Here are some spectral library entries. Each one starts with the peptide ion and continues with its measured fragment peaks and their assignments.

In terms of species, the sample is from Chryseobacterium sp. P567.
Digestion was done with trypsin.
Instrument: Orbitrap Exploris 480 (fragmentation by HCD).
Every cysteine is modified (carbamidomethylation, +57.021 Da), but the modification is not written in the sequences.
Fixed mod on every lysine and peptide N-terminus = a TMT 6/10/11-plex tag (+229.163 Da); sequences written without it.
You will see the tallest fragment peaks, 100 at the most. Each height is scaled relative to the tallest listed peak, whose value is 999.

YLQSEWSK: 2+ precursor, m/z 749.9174
110.071 : 358 | 116.070 : 182 | 120.080 : 131 |
136.075 : 176 = imm. Y | 141.102 : 48 | 156.076 : 127 |
157.097 : 118 | 167.081 : 49 | 169.097 : 47 |
173.149 : 58 | 175.119 : 96 | 175.156 : 73 |
184.108 : 40 | 185.092 : 93 | 188.159 : 52 |
199.107 : 115 | 202.077 : 569 | 212.103 : 94 |
227.102 : 183 | 230.113 : 37 | 230.170 : 999 = tag ion |
248.181 : 87 | 273.134 : 54 | 301.129 : 43 |
301.206 : 39 | 314.133 : 42 | 315.258 : 68 |
332.667 : 38 | 343.253 : 57 | 344.213 : 112 |
359.212 : 48 | 364.181 : 41 | 365.238 : 70 = a(1) |
374.170 : 42 | 376.275 : 569 = y(1) | 392.693 : 53 |
393.233 : 161 = b(1) | 411.233 : 48 | 426.705 : 49 |
428.260 : 42 | 447.312 : 40 | 458.281 : 38 |
463.307 : 73 = y(2) | 472.271 : 80 | 473.328 : 37 |
487.192 : 81 | 490.251 : 47 | 490.318 : 44 |
505.316 : 72 | 506.318 : 151 = b(2) | 529.292 : 68 |
539.337 : 61 | 570.307 : 195 | 572.333 : 49 |
605.786 : 40 | 606.282 : 61 | 634.377 : 129 = b(3) |
644.320 : 280 | 649.388 : 93 = y(3) | 652.385 : 131 |
683.389 : 102 | 692.411 : 44 | 717.373 : 39 |
721.401 : 43 = b(4) | 728.337 : 38 | 740.919 : 107 = precursor-H2O^2 |
741.419 : 130 = precursor-H2O^2 M+1 | 741.903 : 44 | 745.366 : 112 |
767.412 : 68 | 770.421 : 48 | 784.374 : 49 |
802.387 : 182 | 838.447 : 152 | 850.453 : 109 = b(5) |
865.459 : 136 = y(5) | 896.502 : 48 | 898.479 : 44 |
905.423 : 57 | 935.445 : 47 | 959.478 : 59 |
976.499 : 40 = y(6)-NH3 | 993.518 : 103 = y(6) | 1001.511 : 119 |
1004.489 : 65 | 1013.482 : 52 | 1036.531 : 63 = b(6) |
1072.563 : 57 | 1106.602 : 99 = y(7) | 1123.558 : 42 = b(7) |
1138.571 : 72 | 1141.590 : 61 | 1164.688 : 41 |
1231.608 : 37 | 1269.669 : 107 | 1323.698 : 48 |
1339.728 : 54 | 1340.739 : 130 | 1341.703 : 538 |
1344.715 : 152
ID confidence: near certain